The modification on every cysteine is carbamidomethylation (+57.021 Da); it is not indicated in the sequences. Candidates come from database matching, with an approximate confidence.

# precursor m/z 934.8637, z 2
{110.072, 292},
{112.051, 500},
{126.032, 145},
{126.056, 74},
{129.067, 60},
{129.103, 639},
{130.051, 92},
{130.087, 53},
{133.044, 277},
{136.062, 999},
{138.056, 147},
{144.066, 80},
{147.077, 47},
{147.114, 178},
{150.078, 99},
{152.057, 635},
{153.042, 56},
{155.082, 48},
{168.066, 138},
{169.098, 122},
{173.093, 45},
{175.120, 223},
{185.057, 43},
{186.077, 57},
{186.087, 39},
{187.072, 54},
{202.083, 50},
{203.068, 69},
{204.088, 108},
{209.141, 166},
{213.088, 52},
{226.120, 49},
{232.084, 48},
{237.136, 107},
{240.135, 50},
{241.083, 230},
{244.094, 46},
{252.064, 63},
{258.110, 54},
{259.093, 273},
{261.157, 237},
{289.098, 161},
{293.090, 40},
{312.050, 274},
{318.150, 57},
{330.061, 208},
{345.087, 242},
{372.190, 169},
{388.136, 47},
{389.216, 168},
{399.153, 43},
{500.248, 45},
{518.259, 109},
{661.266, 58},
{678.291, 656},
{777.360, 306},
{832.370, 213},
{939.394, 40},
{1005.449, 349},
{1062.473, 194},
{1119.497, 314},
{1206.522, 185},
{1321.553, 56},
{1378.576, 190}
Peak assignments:
  129.10 y1-H2O
  130.09 y1-NH3
  133.04 imm. C(cam)
  147.11 y1
  185.06 b2-H2O
  202.08 int SGG
  203.07 b2
  261.16 y3
  345.09 b3-H2O
  372.19 y4-NH3
  389.22 y4
  500.25 y5-H2O
  518.26 y5
  678.29 y6
  777.36 y7
  1005.45 y9
  1062.47 y10
  1119.50 y11
  1206.52 y12
  1321.55 y13
  1378.58 y14
Interpretation: DSCQGDSGGPMVCEQGGK 0.99
Intensity explained: 42%
Cleavages seen: 13 of 17
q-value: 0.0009
Observed mass: 1867.713 Da
Stretches of unproven order: D1-S2, C3-Q4, P10-M11

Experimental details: The sample under study is from Exaiptasia diaphana. Sample conditions: material: whole anemones; extract: TiO2 phosphopeptide enrichment after high pH fractionation. The protein sample was treated with trypsin for digestion. The software merged each recognised isotope cluster into one peak at charge 1.